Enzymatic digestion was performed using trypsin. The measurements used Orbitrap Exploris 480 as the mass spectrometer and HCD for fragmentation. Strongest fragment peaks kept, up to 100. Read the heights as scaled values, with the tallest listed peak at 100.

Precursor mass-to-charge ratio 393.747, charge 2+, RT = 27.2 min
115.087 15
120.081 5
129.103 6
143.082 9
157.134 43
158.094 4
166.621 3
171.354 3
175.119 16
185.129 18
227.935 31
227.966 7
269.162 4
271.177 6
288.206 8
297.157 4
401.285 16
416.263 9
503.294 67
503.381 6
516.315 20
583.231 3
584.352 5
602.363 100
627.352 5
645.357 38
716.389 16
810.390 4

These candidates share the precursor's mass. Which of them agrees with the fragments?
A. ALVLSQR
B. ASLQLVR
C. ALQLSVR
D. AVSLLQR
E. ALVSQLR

Option: E; peptide: ALVSQLR. The number of matched b and y ions is 4 for A, 1 for B, 3 for C, 2 for D and 6 for E.

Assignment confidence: 99%
Peak identities: 175.119 y1 +R | 288.206 y2 +L | 416.263 y3 +Q | 503.294 y4 +S | 602.363 y5 +V | 185.129 b2 +AL | 158.094 y1-NH3 | 271.177 y2-NH3 | 584.352 y5-H2O | 157.134 a2